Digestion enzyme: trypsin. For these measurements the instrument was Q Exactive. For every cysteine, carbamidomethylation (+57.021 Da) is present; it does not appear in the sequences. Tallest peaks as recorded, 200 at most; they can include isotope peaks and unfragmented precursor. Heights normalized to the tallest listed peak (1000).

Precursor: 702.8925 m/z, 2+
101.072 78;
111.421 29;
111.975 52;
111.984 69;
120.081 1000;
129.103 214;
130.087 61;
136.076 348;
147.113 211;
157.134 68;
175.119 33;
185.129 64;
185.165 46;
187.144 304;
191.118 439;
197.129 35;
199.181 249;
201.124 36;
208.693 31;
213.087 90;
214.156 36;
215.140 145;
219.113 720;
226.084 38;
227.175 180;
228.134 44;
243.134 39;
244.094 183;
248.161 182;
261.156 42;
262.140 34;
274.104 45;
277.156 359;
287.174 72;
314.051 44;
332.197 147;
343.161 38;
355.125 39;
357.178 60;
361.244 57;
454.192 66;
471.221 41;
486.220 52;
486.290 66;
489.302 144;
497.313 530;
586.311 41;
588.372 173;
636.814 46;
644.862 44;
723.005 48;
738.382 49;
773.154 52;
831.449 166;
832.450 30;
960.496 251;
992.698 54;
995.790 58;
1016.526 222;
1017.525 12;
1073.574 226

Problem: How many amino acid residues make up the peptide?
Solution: Peptide length = 12 residues.

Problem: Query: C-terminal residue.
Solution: Lysine, written K.

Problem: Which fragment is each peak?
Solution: 147.113 is y1 +K | 248.161 is y2 +T | 361.244 is y3 +I | 489.302 is y4 +Q | 588.372 is y5 +V | 831.449 is y7 +NE | 960.496 is y8 +E | 1073.574 is y9 +L | 219.113 is b2 +FA | 332.197 is b3 +I | 129.103 is y1-18 | 130.087 is y1-17 | 191.118 is a2 | 157.134 is internal-AI-28 | 185.129 is internal-AI | 187.144 is internal-IT-28 | 197.129 is internal-IT-18 | 199.181 is internal-IL-28 | 215.140 is internal-IT | 226.084 is internal-EN-18 | 227.175 is internal-IL | 228.134 is internal-VQ | 243.134 is internal-LE | 244.094 is internal-EN | 343.161 is internal-NEV | 357.178 is internal-LEN | 471.221 is internal-NEVQ | 486.220 is internal-LENE | 101.072 is imm. Q | 120.081 is imm. F | 832.450 is y7 isotope

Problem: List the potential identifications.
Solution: FAILENEVQITK, probability 0.99

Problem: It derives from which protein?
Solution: AMP-binding protein (TPE_0470, S6A2U2, Treponema pedis), residues 111 to 122.